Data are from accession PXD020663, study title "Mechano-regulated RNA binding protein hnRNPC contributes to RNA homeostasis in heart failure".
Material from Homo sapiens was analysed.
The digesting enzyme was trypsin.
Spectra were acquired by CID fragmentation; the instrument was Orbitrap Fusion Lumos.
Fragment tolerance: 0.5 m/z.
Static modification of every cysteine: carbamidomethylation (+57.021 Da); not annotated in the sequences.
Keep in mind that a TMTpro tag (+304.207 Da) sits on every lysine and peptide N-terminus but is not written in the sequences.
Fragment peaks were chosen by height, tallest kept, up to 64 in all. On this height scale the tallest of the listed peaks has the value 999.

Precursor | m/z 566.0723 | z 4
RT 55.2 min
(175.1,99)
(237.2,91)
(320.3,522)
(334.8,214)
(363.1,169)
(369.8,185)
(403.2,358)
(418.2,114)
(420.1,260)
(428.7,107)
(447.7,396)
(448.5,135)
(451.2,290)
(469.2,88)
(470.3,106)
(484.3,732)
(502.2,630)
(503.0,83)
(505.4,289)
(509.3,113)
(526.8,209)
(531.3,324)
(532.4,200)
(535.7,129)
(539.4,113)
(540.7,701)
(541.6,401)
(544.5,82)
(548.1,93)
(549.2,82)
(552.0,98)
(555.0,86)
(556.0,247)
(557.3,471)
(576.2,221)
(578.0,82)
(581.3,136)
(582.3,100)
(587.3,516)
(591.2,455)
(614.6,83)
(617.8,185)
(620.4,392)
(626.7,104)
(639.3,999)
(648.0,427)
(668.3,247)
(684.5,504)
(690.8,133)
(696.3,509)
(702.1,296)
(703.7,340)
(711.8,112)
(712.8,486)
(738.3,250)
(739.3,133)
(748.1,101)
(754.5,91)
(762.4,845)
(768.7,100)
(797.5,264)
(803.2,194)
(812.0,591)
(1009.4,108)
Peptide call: IIHGNQIATN[Deamidated]GVVHVIDR
Match probability: 99%
Molecular formula: C93[13C]7H166N28[15N]2O29
Calculated mass: 2260.2613 Da
Intensity explained: 68%
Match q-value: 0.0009
Protein: Periostin (POSTN, Q15063)
Neutral mass: 2260.260 Da
Peak identities: 175.1 = y1, 403.2 = y3, 502.2 = y4, 639.3 = y5, 320.3 = y5 2+, 738.3 = y6, 369.8 = y6 2+, 447.7 = y8 2+, 1009.4 = y9, 505.4 = y9 2+, 556.0 = y10 2+, 591.2 = y11 2+, 648.0 = y12 2+, 711.8 = y13 2+, 768.7 = y14 2+, 797.5 = y15 2+, 418.2 = b1, 531.3 = b2, 668.3 = b3, 334.8 = b3 2+, 484.3 = b6 2+, 540.7 = b7 2+, 576.2 = b8 2+, 626.7 = b9 2+, 684.5 = b10 2+, 712.8 = b11 2+, 762.4 = b12 2+, 812.0 = b13 2+, 587.3 = b14 3+, 620.4 = b15 3+, 503.0 = y4 13C, 739.3 = y6 13C